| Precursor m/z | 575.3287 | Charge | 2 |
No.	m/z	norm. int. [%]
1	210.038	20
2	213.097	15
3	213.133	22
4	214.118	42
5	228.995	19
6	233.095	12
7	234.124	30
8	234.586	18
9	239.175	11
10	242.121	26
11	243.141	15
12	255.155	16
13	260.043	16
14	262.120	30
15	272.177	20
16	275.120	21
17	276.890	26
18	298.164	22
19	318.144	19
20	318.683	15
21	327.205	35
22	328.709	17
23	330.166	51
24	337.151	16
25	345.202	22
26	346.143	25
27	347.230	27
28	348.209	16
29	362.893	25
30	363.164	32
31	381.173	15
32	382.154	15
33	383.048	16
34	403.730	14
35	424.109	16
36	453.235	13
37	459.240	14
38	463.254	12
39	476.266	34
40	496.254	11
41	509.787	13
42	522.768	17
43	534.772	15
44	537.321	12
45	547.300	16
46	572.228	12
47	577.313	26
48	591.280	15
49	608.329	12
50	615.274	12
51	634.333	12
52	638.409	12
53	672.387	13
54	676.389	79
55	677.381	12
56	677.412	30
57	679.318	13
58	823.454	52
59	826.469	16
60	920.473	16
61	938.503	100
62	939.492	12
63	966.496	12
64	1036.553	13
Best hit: LVNFTLDSLK - high
Mods: none
Molecular formula: C53H88N12O16
Calculated mass: 1148.6441 Da
Error: -1.1 ppm
Explained intensity: 17%
Bonds covered: 4 of 9
Protein's organism: Saccharomyces cerevisiae
Precursor neutral mass: 1148.643 Da
Order not fixed by the main ion series: V2-N3, T5-D7, S8-K10
Peak identities: 327.205 b3, 347.230 y3, 509.787 y9-H2O++, 676.389 y6, 823.454 y7, 920.473 y8-NH3, 1036.553 y9

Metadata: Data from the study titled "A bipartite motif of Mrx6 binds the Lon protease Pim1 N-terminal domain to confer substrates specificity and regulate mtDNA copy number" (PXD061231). The analysed material came from Saccharomyces cerevisiae. The study asks how the Pet20-domain protein Mrx6, with Pet20 and Mam33, regulates mitochondrial DNA copy number in budding yeast through the Lon protease Pim1. Mitochondrial proteomes and immunoprecipitates from wild-type and mutant strains were analysed by LC-MS/MS to find proteins stabilised when the Mrx6-Pim1 interaction is lost. Sample details: material: mitochondria. The protease used was trypsin. Instrument | impact II. Fragment m/z values are singly charged equivalents where a charge could be assigned, and as recorded otherwise.